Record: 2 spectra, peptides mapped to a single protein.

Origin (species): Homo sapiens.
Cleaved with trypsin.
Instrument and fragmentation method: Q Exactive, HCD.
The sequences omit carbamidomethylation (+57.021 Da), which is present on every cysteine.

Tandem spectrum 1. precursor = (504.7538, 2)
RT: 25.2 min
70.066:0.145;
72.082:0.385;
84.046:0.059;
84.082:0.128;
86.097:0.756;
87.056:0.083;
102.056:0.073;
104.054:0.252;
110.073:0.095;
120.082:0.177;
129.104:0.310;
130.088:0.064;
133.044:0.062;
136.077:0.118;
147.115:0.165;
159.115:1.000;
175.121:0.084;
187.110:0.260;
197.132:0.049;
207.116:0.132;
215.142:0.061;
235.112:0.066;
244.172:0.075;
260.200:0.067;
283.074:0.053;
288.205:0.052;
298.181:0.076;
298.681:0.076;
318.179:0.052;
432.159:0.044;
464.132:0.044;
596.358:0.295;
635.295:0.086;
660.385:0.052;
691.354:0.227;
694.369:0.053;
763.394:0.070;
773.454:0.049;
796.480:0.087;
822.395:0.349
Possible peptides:
- SVMGCDVLK - 98%
Fragment assignments: y1 = 147.115, y2 = 260.200, y6 = 691.354, y7 = 822.395, b2 = 187.110, y1-H2O = 129.104, y1-NH3 = 130.088, a2 = 159.115, internal GCDV = 432.159, internal MGCD = 464.132, imm V = 72.082, imm K-NH3 = 84.082, imm L/I = 86.097, imm M = 104.054, imm C(cam) = 133.044

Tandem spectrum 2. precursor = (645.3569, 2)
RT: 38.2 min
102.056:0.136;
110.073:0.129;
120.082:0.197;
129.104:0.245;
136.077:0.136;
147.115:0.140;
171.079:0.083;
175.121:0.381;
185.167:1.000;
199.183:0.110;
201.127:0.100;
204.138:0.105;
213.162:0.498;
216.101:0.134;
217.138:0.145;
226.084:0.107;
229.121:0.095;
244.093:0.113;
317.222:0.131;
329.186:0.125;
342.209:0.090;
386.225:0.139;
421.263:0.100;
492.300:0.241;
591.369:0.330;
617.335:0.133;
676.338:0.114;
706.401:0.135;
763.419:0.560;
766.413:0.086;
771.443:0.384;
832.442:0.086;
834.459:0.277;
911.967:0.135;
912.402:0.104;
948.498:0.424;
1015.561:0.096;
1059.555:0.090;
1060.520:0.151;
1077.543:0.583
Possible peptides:
- LVENAGDVAFVR - 99%
Fragment assignments: y1 = 175.121, y3 = 421.263, y4 = 492.300, y5 = 591.369, y6 = 706.401, y7 = 763.419, y8 = 834.459, y9 = 948.498, y10 = 1077.543, b2 = 213.162, b3 = 342.209, y10-NH3 = 1060.520, a2 = 185.167, internal VE-CO = 201.127, internal EN-CO = 216.101, internal EN-H2O = 226.084, internal VE = 229.121, internal EN = 244.093, imm E = 102.056, imm F = 120.082

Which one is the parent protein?
Melanotransferrin (MELTF, P08582).

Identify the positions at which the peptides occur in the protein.
SVMGCDVLK (154-162), LVENAGDVAFVR (563-574).

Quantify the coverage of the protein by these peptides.
21 of its 738 residues (3%).